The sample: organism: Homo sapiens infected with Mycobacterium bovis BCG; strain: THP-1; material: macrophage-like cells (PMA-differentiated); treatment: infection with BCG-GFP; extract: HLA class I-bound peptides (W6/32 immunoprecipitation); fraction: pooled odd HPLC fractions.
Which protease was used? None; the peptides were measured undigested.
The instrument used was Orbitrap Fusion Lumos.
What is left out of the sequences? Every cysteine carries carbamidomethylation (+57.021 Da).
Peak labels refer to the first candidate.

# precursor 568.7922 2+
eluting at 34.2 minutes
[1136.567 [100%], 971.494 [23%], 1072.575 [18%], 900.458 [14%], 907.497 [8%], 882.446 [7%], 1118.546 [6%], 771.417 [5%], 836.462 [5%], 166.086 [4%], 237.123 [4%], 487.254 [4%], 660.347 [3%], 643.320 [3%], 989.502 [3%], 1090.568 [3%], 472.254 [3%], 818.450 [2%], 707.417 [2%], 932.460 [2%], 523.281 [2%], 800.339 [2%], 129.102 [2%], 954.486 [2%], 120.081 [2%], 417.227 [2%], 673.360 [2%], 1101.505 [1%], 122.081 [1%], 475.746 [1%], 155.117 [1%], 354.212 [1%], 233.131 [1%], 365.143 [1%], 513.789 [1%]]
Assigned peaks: 166.086 (y1), 237.123 (y2), 417.227 (b3), 643.320 (b5), 771.417 (b6), 900.458 (b7), 971.494 (b8), 707.417 (b6-CH4SO), 836.462 (b7-CH4SO), 882.446 (b7-H2O), 907.497 (b8-CH4SO), 233.131 (a2), 1136.567 (prec), 120.081 (Imm-F)
Best hit: M(ox)LRPEKEAF - 0.99
Chemical formula: C50H81N13O15S | Calculated mass: 1135.5696 Da | Error: +0.2 ppm | Share of listed intensity explained: 75% | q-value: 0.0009 | Source protein: General transcription factor 3C polypeptide 5 (GTF3C5, Q9Y5Q8) | Measured neutral mass: 1135.570 Da